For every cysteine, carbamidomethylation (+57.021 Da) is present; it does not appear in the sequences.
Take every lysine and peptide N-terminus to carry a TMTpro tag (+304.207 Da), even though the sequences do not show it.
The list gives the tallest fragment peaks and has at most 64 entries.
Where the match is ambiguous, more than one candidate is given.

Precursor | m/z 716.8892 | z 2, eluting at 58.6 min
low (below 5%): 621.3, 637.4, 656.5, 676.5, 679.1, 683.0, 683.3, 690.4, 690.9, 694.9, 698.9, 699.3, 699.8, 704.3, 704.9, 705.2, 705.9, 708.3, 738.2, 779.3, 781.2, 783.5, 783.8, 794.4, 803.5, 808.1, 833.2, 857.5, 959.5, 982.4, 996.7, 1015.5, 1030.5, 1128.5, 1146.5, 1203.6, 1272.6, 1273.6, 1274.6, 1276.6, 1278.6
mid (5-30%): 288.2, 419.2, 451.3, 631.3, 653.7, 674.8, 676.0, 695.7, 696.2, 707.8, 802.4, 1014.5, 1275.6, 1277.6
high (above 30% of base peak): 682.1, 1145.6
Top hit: NPDTNLADLR (prob. 0.99)
PTMs: only the fixed ones | Molecular formula: C54[13C]7H102N16[15N]2O21 | Error: -0.3 ppm | Cleavages seen: 4 of 9 | Protein: 5-oxoprolinase (KY5_1131c, A0A291Q354) | Location: 880-889 | Observed mass: 1431.764 Da | Residues whose order the peaks leave open: P2-D3, T4-L6, A7-D8, L9-R10
Peak identities: 288.2 = y2, 419.2 = b1, 631.3 = b3, 707.8 = prec-H2O^2, 802.4 = y7, 803.5 = y7 M+1, 959.5 = b6, 1014.5 = y9, 1015.5 = y9 M+1, 1145.6 = b8, 1146.5 = b8 M+1

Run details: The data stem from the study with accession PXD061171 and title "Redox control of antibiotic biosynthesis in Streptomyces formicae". The sample was sourced from Streptomyces formicae. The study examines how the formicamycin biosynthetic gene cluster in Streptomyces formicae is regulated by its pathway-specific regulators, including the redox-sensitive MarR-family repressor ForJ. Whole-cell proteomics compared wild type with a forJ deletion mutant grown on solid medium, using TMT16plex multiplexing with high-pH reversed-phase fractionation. Sample details: material: whole-cell biomass; medium: SFM agar; time: 5 days growth. Proteins were proteolysed with trypsin. These are CID spectra acquired on Orbitrap Eclipse. Fragments were measured at unit resolution, so match them within 0.5 m/z.